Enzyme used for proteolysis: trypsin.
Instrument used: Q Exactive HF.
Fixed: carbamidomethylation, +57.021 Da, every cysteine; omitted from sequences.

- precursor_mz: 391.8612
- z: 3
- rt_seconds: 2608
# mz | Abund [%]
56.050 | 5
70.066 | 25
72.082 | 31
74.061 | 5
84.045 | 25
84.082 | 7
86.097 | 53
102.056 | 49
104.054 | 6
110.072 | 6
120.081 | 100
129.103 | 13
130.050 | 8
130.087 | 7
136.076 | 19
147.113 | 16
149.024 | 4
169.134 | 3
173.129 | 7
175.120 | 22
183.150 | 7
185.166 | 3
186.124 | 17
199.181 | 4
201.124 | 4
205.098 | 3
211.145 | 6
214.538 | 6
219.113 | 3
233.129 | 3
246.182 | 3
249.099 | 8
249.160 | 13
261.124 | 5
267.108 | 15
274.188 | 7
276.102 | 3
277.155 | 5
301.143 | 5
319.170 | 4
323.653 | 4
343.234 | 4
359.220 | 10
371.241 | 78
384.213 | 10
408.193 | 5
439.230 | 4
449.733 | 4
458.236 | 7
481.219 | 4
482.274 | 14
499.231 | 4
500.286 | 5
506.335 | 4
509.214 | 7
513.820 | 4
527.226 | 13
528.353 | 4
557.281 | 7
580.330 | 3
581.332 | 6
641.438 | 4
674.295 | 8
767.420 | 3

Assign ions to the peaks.
70.066 → P immonium
72.082 → V immonium
84.045 → E-H2O immonium
102.056 → a1
110.072 → H immonium
120.081 → F immonium
136.076 → Y immonium
175.120 → y1
186.124 → y3++
233.129 → internal PY-CO
249.099 → b2-H2O
261.124 → internal PY
267.108 → b2
274.188 → y2
371.241 → y3
408.193 → internal PYF
482.274 → y4-H2O
499.231 → a4
500.286 → y4
509.214 → b4-H2O
527.226 → b4
674.295 → b5

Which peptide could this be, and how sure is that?
EHPYFEPVR (0.99)